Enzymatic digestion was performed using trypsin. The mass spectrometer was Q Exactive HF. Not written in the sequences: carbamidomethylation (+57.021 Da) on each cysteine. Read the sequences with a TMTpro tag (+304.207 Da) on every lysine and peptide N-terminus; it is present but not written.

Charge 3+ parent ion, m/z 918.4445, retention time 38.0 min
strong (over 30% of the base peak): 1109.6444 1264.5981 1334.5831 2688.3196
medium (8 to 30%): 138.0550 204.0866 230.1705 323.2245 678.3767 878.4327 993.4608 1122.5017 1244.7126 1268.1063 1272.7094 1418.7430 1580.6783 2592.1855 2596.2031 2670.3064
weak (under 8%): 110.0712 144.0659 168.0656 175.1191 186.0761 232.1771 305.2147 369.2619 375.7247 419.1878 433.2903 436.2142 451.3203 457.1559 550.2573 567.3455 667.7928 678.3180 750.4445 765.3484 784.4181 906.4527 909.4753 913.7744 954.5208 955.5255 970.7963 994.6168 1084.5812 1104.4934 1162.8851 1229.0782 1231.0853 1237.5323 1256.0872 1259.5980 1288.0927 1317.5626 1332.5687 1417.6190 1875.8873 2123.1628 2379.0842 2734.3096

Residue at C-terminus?
Arginine, i.e. R.

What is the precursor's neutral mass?
2752.312 Da [(m/z − 1.00728) × 3].

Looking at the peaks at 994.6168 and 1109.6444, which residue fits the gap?
The step is 115.0276; aspartate (D) has residue mass 115.0269 and matches it.

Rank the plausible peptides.
KQEDYM[+15.9949]PDEDLSGANSSSR
Reliability: 99%

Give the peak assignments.
175.1191 [y1], 305.2147 [cleaved tag], 369.2619 [b1 2+], 419.1878 [y4-NH3], 433.2903 [b2 2+], 436.2142 [y4], 457.1559 [int PDED], 550.2573 [y5], 667.7928 [y13 2+], 678.3180 [y7], 765.3484 [y8], 878.4327 [y9], 993.4608 [y10], 994.6168 [b3], 1104.4934 [y11-H2O], 1109.6444 [b4], 1122.5017 [y11], 1237.5323 [y12], 1244.7126 [a5], 1272.7094 [b5], 1317.5626 [y13-NH3], 1334.5831 [y13], 1417.6190 [y14-CH4SO], 1580.6783 [y15-CH4SO], 1875.8873 [b10]

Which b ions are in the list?
b1, b2, b3, b4, b5 and b10.

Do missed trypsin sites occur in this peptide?
1, on the C-terminal side of K1.